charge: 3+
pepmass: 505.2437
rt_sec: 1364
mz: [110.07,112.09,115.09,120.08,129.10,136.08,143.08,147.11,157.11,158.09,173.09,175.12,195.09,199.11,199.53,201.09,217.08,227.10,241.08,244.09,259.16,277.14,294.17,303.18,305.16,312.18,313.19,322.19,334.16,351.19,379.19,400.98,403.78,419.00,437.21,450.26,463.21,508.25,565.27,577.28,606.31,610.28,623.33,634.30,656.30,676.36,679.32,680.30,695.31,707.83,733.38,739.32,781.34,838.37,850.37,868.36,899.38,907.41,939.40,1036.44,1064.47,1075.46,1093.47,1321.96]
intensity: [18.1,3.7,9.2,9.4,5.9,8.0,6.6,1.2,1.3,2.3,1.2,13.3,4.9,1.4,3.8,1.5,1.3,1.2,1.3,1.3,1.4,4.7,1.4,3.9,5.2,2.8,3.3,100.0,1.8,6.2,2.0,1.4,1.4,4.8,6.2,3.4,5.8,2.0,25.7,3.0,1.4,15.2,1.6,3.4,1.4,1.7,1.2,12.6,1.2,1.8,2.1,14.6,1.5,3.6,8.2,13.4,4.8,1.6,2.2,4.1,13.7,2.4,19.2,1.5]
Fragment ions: 322.19 -> y2 | 565.27 -> y5 | 110.07 -> imm. H | 1064.47 -> y10 | 175.12 -> y1 | 680.30 -> y6 | 120.08 -> imm. F | 351.19 -> int. GHR | 437.21 -> y3 | 129.10 -> a2 | 305.16 -> y2-NH3 | 195.09 -> int. GH | 112.09 -> imm. R-NH3 | 838.37 -> y8 | 450.26 -> b4 | 158.09 -> y1-NH3 | 733.38 -> b7 | 508.25 -> y4 | 707.83 -> y13 2+ | 676.36 -> b6 | 781.34 -> y7 | 199.11 -> int. PE-CO | 294.17 -> int. HR | 157.11 -> y1-H2O | 244.09 -> int. DGA | 217.08 -> int. TD | 227.10 -> int. PE | 679.32 -> y12 2+
Putative peptide: VGHRPEGTDGADFR [99%]
Mods: none | Monoisotopic mass: 1512.7070 Da | Bond coverage: 11 of 13 | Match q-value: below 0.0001 | Measured neutral mass: 1512.709 Da
Probably mixed in: AAEEFC[+57.0215]QR, charge 2, m/z 505.72; its peaks: 143.08 -> b2 | 303.18 -> y2 | 463.21 -> y3 | 610.28 -> y4 | 739.32 -> y5 | 868.36 -> y6 | 939.40 -> y7

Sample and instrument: The origin of the sample is Schistosoma mansoni. Sample conditions: material: esophageal fragment; time: adult, 45 days after mouse infection. The protease used was trypsin.